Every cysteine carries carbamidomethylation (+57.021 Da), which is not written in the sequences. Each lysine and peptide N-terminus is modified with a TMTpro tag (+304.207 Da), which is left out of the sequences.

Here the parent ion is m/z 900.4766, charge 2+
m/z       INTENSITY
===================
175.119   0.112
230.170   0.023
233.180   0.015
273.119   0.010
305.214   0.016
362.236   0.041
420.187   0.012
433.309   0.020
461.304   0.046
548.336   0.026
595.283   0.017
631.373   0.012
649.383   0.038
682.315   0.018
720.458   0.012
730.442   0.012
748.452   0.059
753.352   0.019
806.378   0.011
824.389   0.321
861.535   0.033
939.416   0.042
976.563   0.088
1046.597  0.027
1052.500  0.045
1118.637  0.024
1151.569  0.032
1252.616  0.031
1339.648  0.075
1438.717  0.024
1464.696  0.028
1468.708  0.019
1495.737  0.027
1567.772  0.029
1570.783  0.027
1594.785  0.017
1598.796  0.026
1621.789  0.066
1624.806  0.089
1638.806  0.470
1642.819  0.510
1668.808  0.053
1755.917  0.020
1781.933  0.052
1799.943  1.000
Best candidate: GVSTVIDAASGTFDR
Confidence: firm, 99%
PTMs: only the fixed ones
Monoisotopic mass: 1798.9386 Da
Explained intensity: 59%
Cleavages seen: 11 of 14
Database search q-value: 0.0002
Precursor neutral mass: 1798.939 Da
Annotated peaks: 175.12 -> y1; 273.12 -> y2-NH3; 305.21 -> intact tag; 362.24 -> b1; 420.19 -> y3-NH3; 433.31 -> a2; 461.30 -> b2; 548.34 -> b3; 595.28 -> y5; 631.37 -> b4-H2O; 649.38 -> b4; 682.32 -> y6; 720.46 -> a5; 730.44 -> b5-H2O; 748.45 -> b5; 753.35 -> y7; 806.38 -> y8-H2O; 824.39 -> y8; 861.54 -> b6; 939.42 -> y9; 976.56 -> b7; 1052.50 -> y10; 1118.64 -> b9; 1151.57 -> y11; 1252.62 -> y12; 1339.65 -> y13; 1438.72 -> y14; 1799.94 -> precursor

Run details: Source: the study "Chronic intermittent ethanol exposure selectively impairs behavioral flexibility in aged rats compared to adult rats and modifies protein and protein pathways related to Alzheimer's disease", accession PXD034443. Source species: Rattus norvegicus. Conditions of this sample: material: hippocampus; time: aged (70 weeks old at start); tmt mix: ethanol gavage and water gavage rats; fraction: 24. Proteins were subjected to digestion with trypsin. Tandem mass spectra were obtained on Q Exactive HF.